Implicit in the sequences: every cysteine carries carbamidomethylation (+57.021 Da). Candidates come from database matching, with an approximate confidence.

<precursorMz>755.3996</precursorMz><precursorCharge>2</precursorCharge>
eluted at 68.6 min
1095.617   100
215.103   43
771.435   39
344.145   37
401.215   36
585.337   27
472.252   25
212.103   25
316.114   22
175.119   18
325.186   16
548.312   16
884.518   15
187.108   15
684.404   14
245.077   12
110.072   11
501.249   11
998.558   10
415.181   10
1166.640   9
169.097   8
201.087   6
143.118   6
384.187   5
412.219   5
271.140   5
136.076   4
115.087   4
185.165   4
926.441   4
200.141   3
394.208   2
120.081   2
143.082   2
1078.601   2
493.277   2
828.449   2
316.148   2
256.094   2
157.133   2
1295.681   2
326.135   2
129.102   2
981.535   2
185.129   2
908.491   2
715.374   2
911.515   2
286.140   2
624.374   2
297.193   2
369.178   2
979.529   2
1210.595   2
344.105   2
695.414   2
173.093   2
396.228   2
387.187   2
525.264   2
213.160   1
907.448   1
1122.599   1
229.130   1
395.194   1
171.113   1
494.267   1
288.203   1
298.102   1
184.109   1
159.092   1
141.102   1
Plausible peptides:
1. VDEAPNLSVLAPER [firm]
Modified residues: none; Chemical formula: C65H108N18O23; Calculated monoisotopic mass: 1508.7835 Da; Precursor error: +0.8 ppm; Explained intensity: 83%; Bond coverage: 11 of 13; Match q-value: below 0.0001; Protein: ATPases involved in chromosome partitioning-like protein (Pden_0845, A1B0B3); Position in protein: 142-155; Stretches of unproven order: V1-D2, P12-E13
Labelled peaks:
1095.617,y10
215.103,b2
771.435,y7
344.145,b3
401.215,y3
585.337,y5
472.252,y4
212.103,internal-PN
316.114,internal-DEA
175.119,y1
325.186,internal-PNL
548.312,y10^2+
884.518,y8
187.108,a2
684.404,y6
245.077,internal-DE
998.558,y9
415.181,b4
169.097,internal-AP
201.087,internal-EA
384.187,y3-NH3
412.219,internal-PNLS
185.165,internal-VL-CO
316.148,a3
157.133,internal-LA-CO
326.135,b3-H2O
981.535,y9-NH3
185.129,internal-LA
624.374,internal-PNLSVL
173.093,internal-EA-CO
387.187,a4
213.160,internal-VL
907.448,b9-H2O
298.102,internal-DEA-H2O
184.109,internal-PN-CO
141.102,internal-AP-CO

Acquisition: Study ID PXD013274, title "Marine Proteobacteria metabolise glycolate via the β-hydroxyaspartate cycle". The analysed material came from Paracoccus denitrificans PD1222. The sample: strain: PD1222; material: cells; time: mid-exponential phase; extract: SDS lysate, tryptic peptides (SP3). Proteins were cut into peptides with trypsin. The instrument was Q Exactive.